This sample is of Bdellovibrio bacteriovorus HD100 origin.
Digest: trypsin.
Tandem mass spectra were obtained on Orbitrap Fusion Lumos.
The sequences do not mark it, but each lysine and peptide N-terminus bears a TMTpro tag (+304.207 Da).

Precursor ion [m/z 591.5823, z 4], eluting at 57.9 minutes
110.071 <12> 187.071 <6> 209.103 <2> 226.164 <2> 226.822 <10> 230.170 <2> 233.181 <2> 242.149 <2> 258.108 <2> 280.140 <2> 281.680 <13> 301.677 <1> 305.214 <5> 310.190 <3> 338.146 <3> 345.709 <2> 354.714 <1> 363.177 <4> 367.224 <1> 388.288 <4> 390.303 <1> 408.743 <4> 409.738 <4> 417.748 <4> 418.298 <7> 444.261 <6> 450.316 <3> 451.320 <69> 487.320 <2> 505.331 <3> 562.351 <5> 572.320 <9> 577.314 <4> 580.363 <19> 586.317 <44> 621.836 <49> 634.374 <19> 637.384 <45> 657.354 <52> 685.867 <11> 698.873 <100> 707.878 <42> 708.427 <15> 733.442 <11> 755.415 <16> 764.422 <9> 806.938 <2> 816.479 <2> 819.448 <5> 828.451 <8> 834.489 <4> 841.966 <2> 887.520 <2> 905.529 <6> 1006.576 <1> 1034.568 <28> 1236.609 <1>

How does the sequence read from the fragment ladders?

Taking the precursor at m/z 591.5823 with its charge of 4+, we get a neutral mass of 2362.300 Da.

Take water plus a proton (19.018) as the start and read the y series from the C-terminus:
y1 451.320: +432.302 = K(+304.21)
y2 580.363: +129.043 = E
y3 637.384: +57.021 = G
y4 708.427: +71.043 = A
The gap from the last y ion to the whole peptide (MH+) is 1654.88, which corresponds to a stretch that the mass alone does not identify

b ions in order from the N-terminus, measured from a proton (1.007):
b1 418.298: +417.291 = L/I with the terminal +304.21
b2 505.331: +87.033 = S
b3 634.374: +129.043 = E
b4 733.442: +99.068 = V
b5 834.489: +101.047 = T
b6 905.529: +71.040 = A
b7 1034.568: +129.039 = E

The complement of y 708.427 lies 621.32 from b 1034.568: a stretch that the mass alone does not identify

From these steps alone: LSEVTAE{621.32}AGEK. Mass does not tell L from I, so L stands for either.

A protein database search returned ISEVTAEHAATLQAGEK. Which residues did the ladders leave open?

- HAATLQ: calculated 621.323, observed 621.32
Calculated mass 2362.299 Da; observed 2362.300 Da.

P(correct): 0.99
Fragment assignments: {"y1": 451.320, "y1++": 226.164, "y2": 580.363, "y3": 637.384, "y4": 708.427, "y4++": 354.714, "y14+++": 577.314, "b1": 418.298, "b2": 505.331, "b3": 634.374, "b4": 733.442, "b5": 834.489, "b6": 905.529, "b7": 1034.568, "b8++": 586.317, "b9++": 621.836, "b10++": 657.354, "b11++": 707.878, "b12++": 764.422, "b13++": 828.451, "y2-H2O": 562.351, "y2-H2O++": 281.680, "y3-H2O++": 310.190, "y4-H2O++": 345.709, "y5-NH3": 819.448, "y5-H2O++": 409.738, "y13-H2O++": 806.938, "b2-H2O": 487.320, "b5-H2O": 816.479, "b6-H2O": 887.520, "b11-H2O++": 698.873, "b12-H2O++": 755.415, "a1": 390.303, "a7": 1006.576, "GE internal": 187.071, "HA internal": 209.103, "LQ internal": 242.149, "AGE internal": 258.108, "HAA internal": 280.140, "AEH internal": 338.146, "imm. H": 110.071, "intact tag": 305.214}